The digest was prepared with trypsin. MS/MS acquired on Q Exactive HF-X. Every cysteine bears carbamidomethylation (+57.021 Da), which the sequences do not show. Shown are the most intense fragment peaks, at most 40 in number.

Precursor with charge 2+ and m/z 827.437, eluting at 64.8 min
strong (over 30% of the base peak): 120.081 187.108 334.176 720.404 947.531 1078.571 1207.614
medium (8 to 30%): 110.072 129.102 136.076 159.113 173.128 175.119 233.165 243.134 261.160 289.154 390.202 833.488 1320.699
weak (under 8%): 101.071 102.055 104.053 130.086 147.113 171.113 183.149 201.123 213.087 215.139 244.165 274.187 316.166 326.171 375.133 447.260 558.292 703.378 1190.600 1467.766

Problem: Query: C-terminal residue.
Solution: Arginine [R].

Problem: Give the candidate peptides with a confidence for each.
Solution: SVFLEMNIPYSVVR
Match probability: 99%
Competing matches: none close

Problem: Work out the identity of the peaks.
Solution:
175.119  y(1)
274.187  y(2)
720.404  y(6)
833.488  y(7)
947.531  y(8)
1078.571  y(9)
1207.614  y(10)
1320.699  y(11)
1467.766  y(12)
187.108  b(2)
334.176  b(3)
447.260  b(4)
703.378  y(6)-NH3
316.166  b(3)-H2O
558.292  b(5)-H2O
159.113  a(2)
215.139  internal-LE-CO
233.165  internal-FL-CO
243.134  internal-LE
261.160  internal-FL
375.133  internal-EMN
390.202  internal-FLE
102.055  imm. E
104.053  imm. M
120.081  imm. F
136.076  imm. Y